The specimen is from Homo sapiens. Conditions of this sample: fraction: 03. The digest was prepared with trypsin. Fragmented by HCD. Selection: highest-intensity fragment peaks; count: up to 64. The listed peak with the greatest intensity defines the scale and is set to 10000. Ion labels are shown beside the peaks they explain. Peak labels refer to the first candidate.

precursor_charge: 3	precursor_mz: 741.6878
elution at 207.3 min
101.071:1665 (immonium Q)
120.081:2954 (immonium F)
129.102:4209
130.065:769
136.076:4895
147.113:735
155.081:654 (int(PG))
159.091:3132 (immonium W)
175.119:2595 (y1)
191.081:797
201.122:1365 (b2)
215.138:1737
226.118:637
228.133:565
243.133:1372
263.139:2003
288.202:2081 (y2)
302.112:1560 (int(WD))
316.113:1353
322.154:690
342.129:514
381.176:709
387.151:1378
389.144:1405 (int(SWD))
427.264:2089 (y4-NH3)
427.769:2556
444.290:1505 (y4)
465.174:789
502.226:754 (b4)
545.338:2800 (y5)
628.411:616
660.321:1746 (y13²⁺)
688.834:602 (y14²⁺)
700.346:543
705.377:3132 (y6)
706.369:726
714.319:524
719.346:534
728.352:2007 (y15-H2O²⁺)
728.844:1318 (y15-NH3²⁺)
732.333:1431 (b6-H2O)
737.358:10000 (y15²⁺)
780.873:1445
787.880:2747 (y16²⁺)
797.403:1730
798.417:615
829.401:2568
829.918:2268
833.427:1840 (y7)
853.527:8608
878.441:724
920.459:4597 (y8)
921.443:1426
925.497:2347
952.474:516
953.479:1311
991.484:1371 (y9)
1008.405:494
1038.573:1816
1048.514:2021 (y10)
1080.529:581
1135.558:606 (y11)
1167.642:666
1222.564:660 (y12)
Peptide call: LSWDFTPGPSSGASQC(cam)TGVLR
Confidence: almost certain
Share of listed intensity explained: 51% | Cleavages seen: 17 of 20 | Precursor neutral mass: 2222.042 Da | Residues the ladder does not order: L1-S2, W3-D4, G18-V19